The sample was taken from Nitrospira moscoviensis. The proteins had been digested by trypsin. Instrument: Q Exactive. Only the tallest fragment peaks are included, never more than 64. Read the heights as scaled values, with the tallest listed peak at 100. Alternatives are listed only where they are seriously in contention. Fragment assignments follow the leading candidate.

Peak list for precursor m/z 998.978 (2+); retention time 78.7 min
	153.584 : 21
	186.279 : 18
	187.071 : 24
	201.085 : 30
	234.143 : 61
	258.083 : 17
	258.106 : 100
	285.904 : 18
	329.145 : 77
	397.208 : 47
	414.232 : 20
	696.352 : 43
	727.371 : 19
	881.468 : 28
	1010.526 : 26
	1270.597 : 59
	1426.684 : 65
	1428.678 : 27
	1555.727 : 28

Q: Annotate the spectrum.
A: 234.143 (y2); 696.352 (y6); 881.468 (y8); 1010.526 (y9); 1270.597 (y11); 1426.684 (y13); 1555.727 (y14); 258.106 (b3); 329.145 (b4); 727.371 (b8); 187.071 (int(GE)); 201.085 (int(EA))

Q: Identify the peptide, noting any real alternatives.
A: AGEALEGVMEEGKSFVESK - very high, 99%